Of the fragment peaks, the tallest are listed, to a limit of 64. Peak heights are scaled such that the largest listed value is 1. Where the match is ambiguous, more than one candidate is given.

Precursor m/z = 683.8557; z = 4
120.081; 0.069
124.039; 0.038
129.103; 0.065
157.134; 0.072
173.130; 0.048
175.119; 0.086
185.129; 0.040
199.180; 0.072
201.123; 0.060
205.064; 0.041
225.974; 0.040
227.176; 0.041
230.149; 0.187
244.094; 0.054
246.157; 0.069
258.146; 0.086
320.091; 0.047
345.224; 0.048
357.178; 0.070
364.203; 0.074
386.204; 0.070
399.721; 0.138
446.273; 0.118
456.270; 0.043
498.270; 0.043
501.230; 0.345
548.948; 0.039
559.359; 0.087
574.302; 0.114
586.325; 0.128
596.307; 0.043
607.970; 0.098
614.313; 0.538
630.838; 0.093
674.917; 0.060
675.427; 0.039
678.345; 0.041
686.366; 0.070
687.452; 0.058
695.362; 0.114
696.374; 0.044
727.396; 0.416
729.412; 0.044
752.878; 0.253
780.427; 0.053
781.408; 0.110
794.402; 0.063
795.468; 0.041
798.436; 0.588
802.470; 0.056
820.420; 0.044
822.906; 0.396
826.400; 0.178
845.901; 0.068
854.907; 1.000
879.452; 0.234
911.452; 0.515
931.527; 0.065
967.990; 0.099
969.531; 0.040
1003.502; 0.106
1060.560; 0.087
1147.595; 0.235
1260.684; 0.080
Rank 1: [Carbamidomethyl]-SLQDIIAILGM[Oxidation]DELSEEDKLTVAR
Reliability: 65%
Precursor neutral mass: 2731.394 Da
Interpreted peaks: 157.13 (IA-CO internal), 173.13 (LS-CO internal), 175.12 (y1), 185.13 (IA internal), 199.18 (II-CO internal), 201.12 (LS internal), 205.06 (GM[Oxidation] internal), 227.18 (II internal), 230.15 (a2), 244.09 (QD internal), 246.16 (y2), 258.15 (b2), 320.09 (GM[Oxidation]D internal), 345.22 (y3), 357.18 (LQD internal), 386.20 (b3), 446.27 (y4), 501.23 (b4), 559.36 (y5), 574.30 (y10^2+), 596.31 (b5-H2O), 607.97 (y16^3+), 614.31 (b5), 630.84 (y11^2+), 686.37 (y12-H2O^2+), 687.45 (y6), 695.36 (y12^2+), 727.40 (b6), 752.88 (y13^2+), 780.43 (b7-H2O), 781.41 (b7-NH3), 794.40 (y14-CH4SO^2+), 798.44 (b7), 802.47 (y7), 822.91 (y15-CH4SO^2+), 826.40 (y14^2+), 845.90 (y15-H2O^2+), 854.91 (y15^2+), 879.45 (y16-CH4SO^2+), 911.45 (y16^2+), 931.53 (y8), 967.99 (y17^2+), 1003.50 (y18^2+), 1060.56 (y9), 1147.60 (y10), 1260.68 (y11)

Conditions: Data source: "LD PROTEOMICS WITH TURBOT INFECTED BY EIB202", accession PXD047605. Derived from Scophthalmus maximus. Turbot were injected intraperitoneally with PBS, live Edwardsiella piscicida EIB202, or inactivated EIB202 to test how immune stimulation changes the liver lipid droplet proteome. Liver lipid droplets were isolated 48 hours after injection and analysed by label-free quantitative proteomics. The sample: material: liver lipid droplets; time: 48 hours post-injection; treatment: PBS injection (control). Enzyme: trypsin. Spectra were acquired by HCD fragmentation; the instrument was Q Exactive HF.